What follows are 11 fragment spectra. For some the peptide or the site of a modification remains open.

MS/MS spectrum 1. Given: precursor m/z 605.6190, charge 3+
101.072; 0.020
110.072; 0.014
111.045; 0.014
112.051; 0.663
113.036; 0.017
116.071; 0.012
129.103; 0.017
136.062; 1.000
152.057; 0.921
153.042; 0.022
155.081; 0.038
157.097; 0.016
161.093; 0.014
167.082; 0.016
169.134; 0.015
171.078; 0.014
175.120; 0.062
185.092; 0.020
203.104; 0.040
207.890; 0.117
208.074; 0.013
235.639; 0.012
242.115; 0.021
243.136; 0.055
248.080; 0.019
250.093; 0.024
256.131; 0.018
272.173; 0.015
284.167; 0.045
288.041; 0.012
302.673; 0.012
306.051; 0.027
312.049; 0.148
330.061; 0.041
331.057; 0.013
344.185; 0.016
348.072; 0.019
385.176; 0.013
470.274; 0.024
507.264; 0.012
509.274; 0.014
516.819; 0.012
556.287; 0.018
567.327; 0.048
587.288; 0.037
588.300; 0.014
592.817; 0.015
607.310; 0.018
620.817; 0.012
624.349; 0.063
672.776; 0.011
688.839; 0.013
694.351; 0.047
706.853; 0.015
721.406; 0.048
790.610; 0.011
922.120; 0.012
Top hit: VPSTQSQNAT[Phospho]PGPPPTR
Reliability: likely
Alternatives: VPS[Phospho]TQSQNATPGPPPTR (unlikely); VPSTQS[Phospho]QNATPGPPPTR (unlikely)
The peaks do not settle the modification site.
Peak annotations under the best match: {"y1+": 175.12, "y4+": 470.27, "y4++": 235.64, "y5+": 567.33, "y5++": 284.17, "y6+": 624.35, "y7+": 721.41, "a2+": 169.13, "imm Q": 101.07}

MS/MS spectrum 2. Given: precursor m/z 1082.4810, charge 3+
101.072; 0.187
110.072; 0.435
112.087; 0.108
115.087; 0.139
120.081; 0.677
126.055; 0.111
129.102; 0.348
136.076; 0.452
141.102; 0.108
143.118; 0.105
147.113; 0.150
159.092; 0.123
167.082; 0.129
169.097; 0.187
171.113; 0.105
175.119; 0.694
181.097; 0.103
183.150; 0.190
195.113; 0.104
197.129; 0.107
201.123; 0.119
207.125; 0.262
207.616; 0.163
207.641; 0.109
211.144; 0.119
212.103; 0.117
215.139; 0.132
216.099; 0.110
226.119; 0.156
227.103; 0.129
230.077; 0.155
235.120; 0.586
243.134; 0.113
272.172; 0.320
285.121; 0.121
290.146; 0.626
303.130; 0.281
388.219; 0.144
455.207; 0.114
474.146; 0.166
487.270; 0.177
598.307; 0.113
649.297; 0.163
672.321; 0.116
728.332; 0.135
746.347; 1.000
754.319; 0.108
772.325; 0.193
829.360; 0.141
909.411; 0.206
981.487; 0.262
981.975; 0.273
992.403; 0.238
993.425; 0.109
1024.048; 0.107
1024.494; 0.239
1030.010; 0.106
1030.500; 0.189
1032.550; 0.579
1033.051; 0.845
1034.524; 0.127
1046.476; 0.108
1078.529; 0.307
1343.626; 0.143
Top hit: GYPHSASEYPPPPQVQS[Phospho]PSLHYPPFDDR
Reliability: probable
Peak annotations: {"y1+": 175.12, "y2+": 290.15, "y5+": 649.30, "y6+": 746.35, "y7+": 909.41, "y8+": 1046.48, "y11+": 1343.63, "y11++": 672.32, "b4+": 455.21, "b8+": 829.36, "b9+": 992.40, "y6-H2O+": 728.33, "y17-H3PO4++": 981.49, "y18-H3PO4++": 1030.01, "y19-H3PO4++": 1078.53, "int(PP)": 195.11, "int(SL)": 201.12, "int(PH-CO)": 207.13, "int(PQ)": 226.12, "int(PH)": 235.12, "imm Q": 101.07, "imm H": 110.07, "imm R-NH3": 112.09, "imm F": 120.08, "imm Y": 136.08}

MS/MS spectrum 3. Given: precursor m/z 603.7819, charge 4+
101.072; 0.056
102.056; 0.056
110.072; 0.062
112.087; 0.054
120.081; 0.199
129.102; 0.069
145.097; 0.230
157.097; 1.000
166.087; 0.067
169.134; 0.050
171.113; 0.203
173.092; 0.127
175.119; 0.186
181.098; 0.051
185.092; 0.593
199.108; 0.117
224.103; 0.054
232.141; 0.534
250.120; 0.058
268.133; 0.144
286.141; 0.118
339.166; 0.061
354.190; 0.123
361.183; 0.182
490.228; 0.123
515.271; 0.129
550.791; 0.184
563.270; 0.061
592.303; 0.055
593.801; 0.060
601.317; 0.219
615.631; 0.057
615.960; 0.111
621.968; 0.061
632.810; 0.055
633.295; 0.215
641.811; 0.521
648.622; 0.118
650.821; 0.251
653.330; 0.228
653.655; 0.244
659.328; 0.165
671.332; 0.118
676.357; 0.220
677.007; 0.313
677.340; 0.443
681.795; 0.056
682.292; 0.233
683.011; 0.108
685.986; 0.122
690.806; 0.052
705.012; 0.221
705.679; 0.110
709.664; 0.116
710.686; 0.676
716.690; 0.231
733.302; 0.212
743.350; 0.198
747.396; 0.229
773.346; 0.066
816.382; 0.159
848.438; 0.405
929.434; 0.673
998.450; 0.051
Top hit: SPTAIGRPHDQRS[Phospho]PVNEEEGR
Reliability: confident
Peak annotations: {"y1+": 175.12, "y2+": 232.14, "y3+": 361.18, "y3++": 181.10, "y4+": 490.23, "y6+": 733.30, "y8+": 929.43, "y11++": 690.81, "y17+++": 685.99, "y18+++": 709.66, "y19+++": 743.35, "b2+": 185.09, "b3+": 286.14, "y9-H3PO4+": 998.45, "y11-H3PO4++": 641.81, "y11-H2O++": 681.80, "y11-NH3++": 682.29, "y14-H3PO4++": 816.38, "b3-H2O+": 268.13, "b4-H2O+": 339.17, "b16-H3PO4++": 848.44, "a2+": 157.10, "int(TA-CO)": 145.10, "int(IG)": 171.11, "int(TA)": 173.09, "int(PT)": 199.11, "imm Q": 101.07, "imm E": 102.06, "imm H": 110.07, "imm R-NH3": 112.09}

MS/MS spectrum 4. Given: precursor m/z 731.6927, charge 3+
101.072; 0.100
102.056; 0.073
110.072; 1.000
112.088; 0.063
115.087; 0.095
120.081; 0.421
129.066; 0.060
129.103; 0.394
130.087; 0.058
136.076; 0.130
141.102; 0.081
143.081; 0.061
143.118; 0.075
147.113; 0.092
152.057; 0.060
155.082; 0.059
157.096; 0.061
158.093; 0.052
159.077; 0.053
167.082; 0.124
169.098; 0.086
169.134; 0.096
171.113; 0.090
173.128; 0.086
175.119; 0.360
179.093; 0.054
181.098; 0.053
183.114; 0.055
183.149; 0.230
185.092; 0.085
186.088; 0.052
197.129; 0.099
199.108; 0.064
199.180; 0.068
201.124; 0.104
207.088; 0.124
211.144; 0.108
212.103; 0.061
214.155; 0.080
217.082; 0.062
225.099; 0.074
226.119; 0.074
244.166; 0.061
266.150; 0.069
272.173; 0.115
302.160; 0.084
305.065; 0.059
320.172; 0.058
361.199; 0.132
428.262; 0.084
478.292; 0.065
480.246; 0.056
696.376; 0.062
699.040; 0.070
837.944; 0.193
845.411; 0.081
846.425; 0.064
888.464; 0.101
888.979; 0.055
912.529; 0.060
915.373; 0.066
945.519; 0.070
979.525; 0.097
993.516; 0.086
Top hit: HS[Phospho]ITPSVASEVTITPDRFR
Reliability: likely
Alternatives: HSIT[Phospho]PSVASEVTITPDRFR (unlikely)
The peaks do not settle the modification site.
Peak annotations under the best match: {"y1+": 175.12, "y3+": 478.29, "y12++": 696.38, "y15++": 837.94, "y16++": 888.46, "b2+": 305.07, "y1-NH3+": 158.09, "y18-H3PO4++": 979.53, "b2-H3PO4+": 207.09, "b3-H3PO4+": 320.17, "p-H3PO4+++": 699.04, "imm E": 102.06, "imm H": 110.07, "imm R-NH3": 112.09, "imm F": 120.08}

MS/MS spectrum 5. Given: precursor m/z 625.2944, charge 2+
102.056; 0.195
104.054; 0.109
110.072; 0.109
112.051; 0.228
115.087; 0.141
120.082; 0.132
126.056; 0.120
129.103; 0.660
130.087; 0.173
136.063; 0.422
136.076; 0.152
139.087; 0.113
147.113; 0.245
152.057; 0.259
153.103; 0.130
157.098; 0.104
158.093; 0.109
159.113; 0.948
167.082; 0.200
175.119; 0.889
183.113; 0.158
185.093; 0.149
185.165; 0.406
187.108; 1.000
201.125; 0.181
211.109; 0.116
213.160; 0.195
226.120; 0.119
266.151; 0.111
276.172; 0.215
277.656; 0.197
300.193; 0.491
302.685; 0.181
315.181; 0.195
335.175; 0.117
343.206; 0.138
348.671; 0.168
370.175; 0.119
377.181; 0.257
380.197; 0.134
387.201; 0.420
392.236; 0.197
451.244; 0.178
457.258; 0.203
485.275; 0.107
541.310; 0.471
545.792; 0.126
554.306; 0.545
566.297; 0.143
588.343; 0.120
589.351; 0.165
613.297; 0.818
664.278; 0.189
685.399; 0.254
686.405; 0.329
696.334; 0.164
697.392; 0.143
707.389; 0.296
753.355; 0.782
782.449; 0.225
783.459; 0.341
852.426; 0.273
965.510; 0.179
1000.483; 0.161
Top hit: SVLVGT[Phospho]PEPDR
Reliability: confident
Peak annotations: {"y1+": 175.12, "y3+": 387.20, "y5+": 613.30, "b2+": 187.11, "b3+": 300.19, "y1-NH3+": 158.09, "y3-NH3+": 370.18, "y6-H3PO4+": 696.33, "y6-H3PO4++": 348.67, "y7-H3PO4+": 753.36, "y7-H3PO4++": 377.18, "y8-H3PO4+": 852.43, "y9-H3PO4+": 965.51, "a2+": 159.11, "imm E": 102.06}

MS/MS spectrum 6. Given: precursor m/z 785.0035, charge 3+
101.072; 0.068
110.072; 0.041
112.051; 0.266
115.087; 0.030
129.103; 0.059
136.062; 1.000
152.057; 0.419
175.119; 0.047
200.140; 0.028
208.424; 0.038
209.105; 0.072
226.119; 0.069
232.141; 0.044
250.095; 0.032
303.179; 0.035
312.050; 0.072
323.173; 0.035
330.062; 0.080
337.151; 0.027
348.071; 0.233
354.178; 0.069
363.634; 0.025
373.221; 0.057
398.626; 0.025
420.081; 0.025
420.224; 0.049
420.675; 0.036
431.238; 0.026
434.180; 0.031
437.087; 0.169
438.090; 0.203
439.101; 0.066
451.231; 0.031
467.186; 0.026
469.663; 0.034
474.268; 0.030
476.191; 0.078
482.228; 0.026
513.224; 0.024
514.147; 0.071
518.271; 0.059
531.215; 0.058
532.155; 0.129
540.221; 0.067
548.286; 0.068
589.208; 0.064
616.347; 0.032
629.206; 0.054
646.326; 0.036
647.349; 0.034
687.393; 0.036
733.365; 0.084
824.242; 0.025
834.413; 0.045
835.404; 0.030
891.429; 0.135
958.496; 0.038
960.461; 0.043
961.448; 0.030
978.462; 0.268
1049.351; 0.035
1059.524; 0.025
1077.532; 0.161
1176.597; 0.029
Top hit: HAS[Phospho]SS[Phospho]PPPQQVVSGTSQSQAGR
Reliability: possible
Alternatives: HASS[Phospho]S[Phospho]PPPQQVVSGTSQSQAGR (possible); HAS[Phospho]S[Phospho]SPPPQQVVSGTSQSQAGR (unlikely)
The peaks do not settle the modification site.
Peak annotations under the best match: {"y1+": 175.12, "y2+": 232.14, "y3+": 303.18, "y4+": 431.24, "y5+": 518.27, "y6+": 646.33, "y7+": 733.37, "y8+": 834.41, "y9+": 891.43, "y10+": 978.46, "y11+": 1077.53, "y12+": 1176.60, "b2+": 209.11, "b7+": 824.24, "b9+": 1049.35, "b10++": 589.21, "y10-H2O+": 960.46, "y10-NH3+": 961.45, "y11-H2O+": 1059.52, "b5-H3PO4+": 532.16, "b6-H3PO4+": 629.21, "b7-H3PO4++": 363.63, "b9-H3PO4++": 476.19, "b10-H3PO4++": 540.22, "int(PPQ)": 323.17, "int(PQQ)": 354.18, "int(PPPQ)": 420.22, "int(PPQQ)": 451.23, "int(PPPQQ)": 548.29, "int(PPPQQV)": 647.35, "imm Q": 101.07, "imm H": 110.07}

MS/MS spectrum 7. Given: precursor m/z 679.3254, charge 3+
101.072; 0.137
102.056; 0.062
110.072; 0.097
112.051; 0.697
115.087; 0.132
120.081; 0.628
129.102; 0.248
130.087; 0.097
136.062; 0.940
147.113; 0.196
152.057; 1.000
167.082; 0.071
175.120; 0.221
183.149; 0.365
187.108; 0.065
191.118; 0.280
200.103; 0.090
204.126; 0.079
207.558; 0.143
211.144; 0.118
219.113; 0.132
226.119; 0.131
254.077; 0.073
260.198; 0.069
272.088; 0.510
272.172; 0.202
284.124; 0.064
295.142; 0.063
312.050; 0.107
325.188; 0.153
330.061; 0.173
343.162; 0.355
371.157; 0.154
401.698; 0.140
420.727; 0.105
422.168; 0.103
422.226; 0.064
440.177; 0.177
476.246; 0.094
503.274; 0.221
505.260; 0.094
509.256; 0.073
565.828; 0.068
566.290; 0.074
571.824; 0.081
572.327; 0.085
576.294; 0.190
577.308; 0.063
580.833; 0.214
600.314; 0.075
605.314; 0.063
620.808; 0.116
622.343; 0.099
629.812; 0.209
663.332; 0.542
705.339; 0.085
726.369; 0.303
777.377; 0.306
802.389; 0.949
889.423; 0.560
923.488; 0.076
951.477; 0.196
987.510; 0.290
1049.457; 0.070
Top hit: FAQRPGS[Phospho]PQPINPGSSSTK
Reliability: confident
Peak annotations: {"y1+": 147.11, "y4+": 422.23, "y5+": 509.26, "y7+": 663.33, "y8+": 777.38, "y10+": 987.51, "b2+": 219.11, "b4+": 503.27, "b9+": 1049.46, "y1-H2O+": 129.10, "y1-NH3+": 130.09, "b7-H3PO4+": 726.37, "b9-H3PO4+": 951.48, "b9-H3PO4++": 476.25, "a2+": 191.12, "int(PIN)": 325.19, "int(PINPGS)": 566.29, "imm Q": 101.07, "imm F": 120.08}

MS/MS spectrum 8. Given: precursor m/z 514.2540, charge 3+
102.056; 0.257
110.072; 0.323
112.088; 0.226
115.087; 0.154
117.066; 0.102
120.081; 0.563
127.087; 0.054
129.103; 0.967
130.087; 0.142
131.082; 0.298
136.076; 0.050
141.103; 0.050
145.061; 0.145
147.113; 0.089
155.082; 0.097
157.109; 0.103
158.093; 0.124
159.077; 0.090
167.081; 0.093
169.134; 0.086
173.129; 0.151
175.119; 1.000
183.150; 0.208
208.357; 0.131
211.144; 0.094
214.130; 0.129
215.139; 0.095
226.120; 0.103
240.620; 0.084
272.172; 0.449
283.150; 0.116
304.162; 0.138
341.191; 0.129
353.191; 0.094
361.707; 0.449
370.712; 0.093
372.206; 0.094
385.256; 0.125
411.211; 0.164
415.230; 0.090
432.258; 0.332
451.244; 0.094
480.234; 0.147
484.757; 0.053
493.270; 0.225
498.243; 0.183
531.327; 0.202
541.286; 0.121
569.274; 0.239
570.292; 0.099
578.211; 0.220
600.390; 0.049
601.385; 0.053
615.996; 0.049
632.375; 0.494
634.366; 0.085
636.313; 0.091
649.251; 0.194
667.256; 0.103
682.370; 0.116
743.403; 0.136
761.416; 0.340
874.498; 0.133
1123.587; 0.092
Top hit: RGS[Phospho]QSALETVKER
Reliability: confident
Peak annotations: {"y1+": 175.12, "y2+": 304.16, "y3+": 432.26, "y4+": 531.33, "y5+": 632.38, "y6+": 761.42, "y7+": 874.50, "b2+": 214.13, "b6+": 667.26, "y1-H2O+": 157.11, "y1-NH3+": 158.09, "y3-NH3+": 415.23, "y6-H2O+": 743.40, "y6-H2O++": 372.21, "b3-H3PO4+": 283.15, "b4-H3PO4+": 411.21, "b5-H3PO4+": 498.24, "b5-H2O+": 578.21, "b6-H3PO4+": 569.27, "b6-H2O+": 649.25, "b7-H3PO4+": 682.37, "imm E": 102.06, "imm R-NH3": 112.09}

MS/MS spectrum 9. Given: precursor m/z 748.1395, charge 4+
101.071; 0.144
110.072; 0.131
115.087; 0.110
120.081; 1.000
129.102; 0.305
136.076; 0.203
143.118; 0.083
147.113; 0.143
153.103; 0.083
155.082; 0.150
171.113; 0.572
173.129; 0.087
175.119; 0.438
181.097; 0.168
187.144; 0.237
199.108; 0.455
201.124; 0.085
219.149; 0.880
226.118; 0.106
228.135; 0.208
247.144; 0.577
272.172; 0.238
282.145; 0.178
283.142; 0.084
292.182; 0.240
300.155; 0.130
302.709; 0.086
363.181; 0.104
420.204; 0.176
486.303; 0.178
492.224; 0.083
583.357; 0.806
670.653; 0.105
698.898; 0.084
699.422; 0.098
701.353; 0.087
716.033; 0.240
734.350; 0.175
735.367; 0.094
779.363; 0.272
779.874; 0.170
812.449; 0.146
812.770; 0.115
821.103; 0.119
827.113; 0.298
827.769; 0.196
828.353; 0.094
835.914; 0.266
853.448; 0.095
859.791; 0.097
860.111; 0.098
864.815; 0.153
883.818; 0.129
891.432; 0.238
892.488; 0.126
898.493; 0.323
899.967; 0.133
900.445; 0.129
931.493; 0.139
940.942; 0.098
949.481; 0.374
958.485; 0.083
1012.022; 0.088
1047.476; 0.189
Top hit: TPTIS[Phospho]LTRPTETSRPVTATSQTPPLTR
Reliability: unlikely
Alternatives: TPTISLTRPT[Phospho]ETSRPVTATSQTPPLTR (unlikely); TPTISLTRPTETSRPVTATS[Phospho]QTPPLTR (unlikely); TPTISLTRPTETS[Phospho]RPVTATSQTPPLTR (unlikely)
The peaks do not settle the modification site.
Peak annotations under the best match: {"y1+": 175.12, "y4+": 486.30, "y5+": 583.36, "y5++": 292.18, "b2+": 199.11, "b3+": 300.16, "y19-NH3++": 1012.02, "b2-H2O+": 181.10, "b3-H2O+": 282.15, "a2+": 171.11, "imm Q": 101.07}

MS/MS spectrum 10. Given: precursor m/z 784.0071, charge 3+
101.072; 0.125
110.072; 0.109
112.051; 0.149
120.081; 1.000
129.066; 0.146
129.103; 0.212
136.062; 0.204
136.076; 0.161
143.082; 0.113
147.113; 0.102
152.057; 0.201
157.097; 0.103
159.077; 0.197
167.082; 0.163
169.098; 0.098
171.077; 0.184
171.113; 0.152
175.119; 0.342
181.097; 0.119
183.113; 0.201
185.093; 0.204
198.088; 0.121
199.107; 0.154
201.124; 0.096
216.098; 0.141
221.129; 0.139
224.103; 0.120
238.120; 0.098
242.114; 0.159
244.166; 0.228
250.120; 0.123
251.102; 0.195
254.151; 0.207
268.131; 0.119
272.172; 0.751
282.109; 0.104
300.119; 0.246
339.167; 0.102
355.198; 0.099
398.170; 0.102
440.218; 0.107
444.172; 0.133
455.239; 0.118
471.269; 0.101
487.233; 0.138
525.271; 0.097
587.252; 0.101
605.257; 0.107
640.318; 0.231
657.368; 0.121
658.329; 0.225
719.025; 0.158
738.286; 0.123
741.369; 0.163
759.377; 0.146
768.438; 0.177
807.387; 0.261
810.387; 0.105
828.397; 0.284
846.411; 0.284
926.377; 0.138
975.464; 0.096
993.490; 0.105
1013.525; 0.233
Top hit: GASPSDFGTPTSATFSTGQNS[Phospho]PR
Reliability: probable
Peak annotations: {"y1+": 175.12, "y2+": 272.17, "y8+": 926.38, "b2+": 129.07, "b3+": 216.10, "y4-H3PO4+": 455.24, "y6-H3PO4+": 640.32, "y7-H3PO4+": 741.37, "y8-H3PO4+": 828.40, "y9-H3PO4+": 975.46, "b3-H2O+": 198.09, "a2+": 101.07, "int(PSD-H2O)": 282.11, "int(PSD)": 300.12, "int(PSDFGT)": 605.26, "imm F": 120.08}

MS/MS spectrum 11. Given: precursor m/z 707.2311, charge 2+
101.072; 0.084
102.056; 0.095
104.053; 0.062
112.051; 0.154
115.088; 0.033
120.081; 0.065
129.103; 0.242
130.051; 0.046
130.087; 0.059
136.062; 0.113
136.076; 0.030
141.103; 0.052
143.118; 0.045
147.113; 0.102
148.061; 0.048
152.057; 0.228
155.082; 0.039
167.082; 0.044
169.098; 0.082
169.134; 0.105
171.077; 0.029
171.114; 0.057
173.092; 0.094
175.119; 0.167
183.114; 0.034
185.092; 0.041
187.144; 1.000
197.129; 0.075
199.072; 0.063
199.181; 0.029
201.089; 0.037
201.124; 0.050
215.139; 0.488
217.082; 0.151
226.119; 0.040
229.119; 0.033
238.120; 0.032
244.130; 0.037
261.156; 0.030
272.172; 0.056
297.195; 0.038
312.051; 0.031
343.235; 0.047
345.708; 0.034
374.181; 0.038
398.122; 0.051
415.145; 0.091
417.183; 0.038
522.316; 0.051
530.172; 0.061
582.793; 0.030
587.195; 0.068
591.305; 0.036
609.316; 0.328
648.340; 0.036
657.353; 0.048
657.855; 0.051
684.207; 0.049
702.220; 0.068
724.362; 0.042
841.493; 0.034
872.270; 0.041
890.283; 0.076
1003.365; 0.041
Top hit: TLLGMDGDS[Phospho]ES[Phospho]E
Reliability: probable
Peak annotations: {"y1+": 148.06, "b2+": 215.14, "y1-H2O+": 130.05, "y2-H3PO4+": 217.08, "b2-H2O+": 197.13, "a2+": 187.14, "int(LGMD)": 417.18, "imm E": 102.06, "imm M": 104.05}

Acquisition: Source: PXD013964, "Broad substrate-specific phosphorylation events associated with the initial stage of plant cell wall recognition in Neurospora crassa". Source species: Neurospora crassa. Digestion was done with trypsin. Acquired on Q Exactive.